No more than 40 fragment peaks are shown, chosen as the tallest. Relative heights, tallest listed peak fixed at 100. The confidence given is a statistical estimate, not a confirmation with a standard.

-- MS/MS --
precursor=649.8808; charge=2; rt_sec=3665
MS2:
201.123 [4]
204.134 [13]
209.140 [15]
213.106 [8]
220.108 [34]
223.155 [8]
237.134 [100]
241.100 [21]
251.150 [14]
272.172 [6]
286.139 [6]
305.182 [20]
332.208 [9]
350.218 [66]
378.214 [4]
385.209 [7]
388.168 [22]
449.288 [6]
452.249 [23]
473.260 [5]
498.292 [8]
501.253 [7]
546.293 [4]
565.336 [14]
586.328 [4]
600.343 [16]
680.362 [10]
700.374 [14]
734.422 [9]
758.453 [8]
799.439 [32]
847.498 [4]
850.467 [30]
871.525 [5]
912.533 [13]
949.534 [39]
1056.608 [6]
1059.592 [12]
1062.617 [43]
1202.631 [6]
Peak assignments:
- y(2), 204.134
- y(3), 305.182
- y(4), 452.249
- y(5), 565.336
- y(6), 680.362
- y(8), 850.467
- y(9), 949.534
- y(10), 1062.617
- y(11)++, 600.343
- b(2), 237.134
- b(3), 350.218
- b(4), 449.288
- b(7), 734.422
- b(8), 847.498
- b(3)-H2O, 332.208
- a(2), 209.140
- HL-CO internal, 223.155
- HL internal, 251.150
- GID internal, 286.139
- VGID internal, 385.209
Peptide: VHLVGIDIFTGK (confidence 99%)
PTMs: none; Monoisotopic mass: 1297.7394 Da; Intensity explained: 67%; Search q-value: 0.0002; Stretches of unproven order: G5-I6, G11-K12

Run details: The sample material stems from Homo sapiens. Sample conditions: strain: HEK293T; material: cells; genotype: wild type. Digestion was done with trypsin. The instrument was Q Exactive, and the fragmentation method was HCD.